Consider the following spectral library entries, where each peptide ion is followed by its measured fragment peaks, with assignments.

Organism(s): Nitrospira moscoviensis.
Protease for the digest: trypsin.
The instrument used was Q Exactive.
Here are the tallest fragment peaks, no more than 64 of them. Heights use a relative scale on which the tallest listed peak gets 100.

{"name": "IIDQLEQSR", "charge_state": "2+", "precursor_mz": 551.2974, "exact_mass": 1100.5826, "mass": [86.097,199.180,875.416,136.075,239.094,760.389,175.118,519.250,221.091,129.102,171.148,632.333,227.174,101.071,225.042,171.112,167.055,84.081,143.117,244.092,216.097,905.447,558.297,743.365,390.206,988.507,638.323,105.066,791.403,357.175,199.144,705.361,510.266,299.060,129.065,633.328,242.149,719.376,173.128,373.180,730.385,295.102,112.087,147.112,395.711,262.150,858.392,342.200,133.060,920.454,130.086,120.081,919.449,742.372,501.240,617.305,744.379,201.123,193.096,110.071,616.298,158.091,200.102,530.269], "ab": [100,50,36,27,16,15,13,11,10,10,10,9,9,8,8,8,7,7,6,6,6,6,6,6,5,5,5,5,4,4,4,4,4,4,4,4,4,3,3,3,3,3,3,3,3,3,3,3,3,3,3,3,3,3,2,2,2,2,2,2,2,2,2,2], "ion": ["imm(L/I)","a2","y7","","","y6","y1","y4","","","","y5","b2","imm(Q)","","","","","","int. DQ","int. QS","","","y6-NH3","y3","y8","","","","int. IDQ","","","","","","","int. QL","","","y3-NH3","","","imm(R-NH3)","","","y2","y7-NH3","b3","","","","","","","y4-H2O","","","","","","","y1-NH3","",""]}
Probability correct: 99%

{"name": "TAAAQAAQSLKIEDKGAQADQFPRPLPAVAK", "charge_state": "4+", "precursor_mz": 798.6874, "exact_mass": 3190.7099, "mass": [244.130,271.141,933.928,1012.962,315.167,702.345,226.119,948.609,833.458,342.178,612.370,897.506,1019.544,893.828,485.310,261.091,1140.637,374.175,443.200,955.525,275.173,297.156,743.071,737.405,917.179,969.440,1223.734,1076.088,1339.750,983.873,893.493,954.188,317.219,233.096,1140.134,355.163,956.513,1409.781,1007.560,911.502,287.172,1095.667,1338.750,1231.663,288.204,514.253,346.180,827.465,905.424,1067.553,425.214,413.216,426.203,876.907,496.254,505.264,712.435,268.166,737.066,865.425,358.173,270.146,769.428,461.210], "ab": [100,40,29,28,27,23,21,20,20,19,19,18,18,18,17,17,16,15,15,15,14,13,13,13,12,11,11,10,10,9,9,9,9,8,8,8,8,8,8,7,7,7,7,7,7,7,7,7,7,7,7,7,7,7,6,6,6,6,6,6,6,6,6,6], "ion": ["b3","int. AAQ","","","b4","","b3-H2O","y9","y16++","int. AAAQ","y11++","y17++","y19++","y25+++ 13C","y5","","y21++ 13C","","","","","b4-H2O","","","y26+++","","y11","y20++","y25++","","y25+++","","y3","","y21++","","","y13","","","a4","y10","y12","y23-NH3++","","b6","","","","y20-NH3++","b5-H2O","","b5-NH3","","b6-H2O","","","int. PAV","","","int. AAQS","","y14++",""]}
Probability correct: 99%

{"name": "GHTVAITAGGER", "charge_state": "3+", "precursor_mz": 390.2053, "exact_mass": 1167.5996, "mass": [355.068,86.097,175.118,149.023,197.128,101.071,418.202,409.217,537.276,215.138,520.249,84.045,260.136,489.239,551.256,136.075,466.239,338.182,324.656,129.102,225.122,147.112,195.088,143.117,353.178,84.081,590.287,155.081,158.092,145.097,331.160,110.071,86.060,648.305,102.055,167.033,129.065,306.178,448.226,141.066,361.182,296.134,373.079,112.087,207.112,395.202,187.143,116.070,127.086,147.064,120.080,278.124,173.092,321.154,111.117,347.166,285.007,579.323,129.055,377.191,519.268,593.336,113.071,611.344], "ab": [100,93,71,67,63,58,47,44,42,40,35,29,25,22,21,21,21,20,19,17,16,16,15,15,14,14,13,13,12,12,12,12,11,11,11,11,11,10,9,9,9,8,8,8,8,8,7,7,7,7,7,7,7,7,6,6,6,6,6,5,5,5,5,5], "ion": ["","imm(L/I)","y1","","","","y4","int. HTVA","","","","imm(E-H2O)","","y5","","","b5","int. HTV","","","","","b2","","","","y6","","y1-NH3","","","imm(H)","","","imm(E)","","","","b5-H2O","","y3","b3","","imm(R-NH3)","","b4","","","","","","b3-H2O","","","","","","b6","","b4-H2O","","","",""]}
Probability correct: 99%

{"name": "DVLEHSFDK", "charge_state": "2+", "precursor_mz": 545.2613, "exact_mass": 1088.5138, "mass": [187.107,86.097,129.102,147.112,84.081,215.102,104.053,130.086,247.110,110.071,496.237,136.075,186.087,155.081,247.074,102.055,84.045,175.117,633.294,127.086,243.133,101.071,233.127,603.342,245.076,376.115,487.191,875.414,262.138,87.056,490.260,261.121,88.040,129.065,226.117,142.085,117.580,120.080,153.575,438.215,713.121,904.437,115.086,380.193,303.007,128.985,257.158,664.651,409.209,431.195,258.144,703.424,93.305,143.081,133.043,157.096,406.625,107.983,143.990], "ab": [100,97,52,48,45,31,24,22,21,19,18,17,16,15,15,14,13,13,13,12,11,11,11,11,10,10,9,9,8,8,8,8,8,8,8,8,7,7,7,7,7,7,7,7,7,6,6,6,6,6,6,6,6,6,6,6,5,5,5], "ion": ["a2","imm(L/I)","y1-H2O","y1","imm(K-NH3)","b2","","y1-NH3","","imm(H)","y4","","","","","imm(E)","imm(E-H2O)","","y5","","int. LE","","","","","","int. HSFD","y7","y2","","","","a1","","","","","imm(F)","","y7++","","","","int. LEH","","","","","y3","","","","","","","","","",""]}
Probability correct: 99%